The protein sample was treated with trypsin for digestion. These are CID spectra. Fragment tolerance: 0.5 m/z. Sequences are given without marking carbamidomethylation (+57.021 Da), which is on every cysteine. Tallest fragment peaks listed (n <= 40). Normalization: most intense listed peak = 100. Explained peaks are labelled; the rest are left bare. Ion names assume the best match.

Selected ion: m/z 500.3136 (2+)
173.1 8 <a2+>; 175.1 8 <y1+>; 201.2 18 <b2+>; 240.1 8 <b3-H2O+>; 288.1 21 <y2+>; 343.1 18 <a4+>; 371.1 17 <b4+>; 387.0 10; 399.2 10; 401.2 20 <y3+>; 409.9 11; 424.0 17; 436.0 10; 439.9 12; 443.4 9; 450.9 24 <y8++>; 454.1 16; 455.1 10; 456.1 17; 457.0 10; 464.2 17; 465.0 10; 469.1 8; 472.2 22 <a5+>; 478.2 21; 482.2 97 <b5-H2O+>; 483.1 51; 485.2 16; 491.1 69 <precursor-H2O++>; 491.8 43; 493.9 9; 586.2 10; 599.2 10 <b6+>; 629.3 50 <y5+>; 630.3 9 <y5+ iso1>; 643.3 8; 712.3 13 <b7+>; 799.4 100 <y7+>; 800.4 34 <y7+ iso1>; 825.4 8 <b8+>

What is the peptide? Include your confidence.
VTGLEVLLR
Conf.: firm, 99%

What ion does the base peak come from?
m/z 799.4 is due to y7+, that is, the last 7 residues (GLEVLLR), charge 1+.

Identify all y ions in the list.
y1, y2, y3, y5, y7 and y8.

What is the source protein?
Probable cyclic di-GMP phosphodiesterase PdeN (pdeN, P76446), residues 292 to 300.

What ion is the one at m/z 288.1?
At m/z 288.1: y2+, corresponding to the last 2 residues (LR), charge 1+.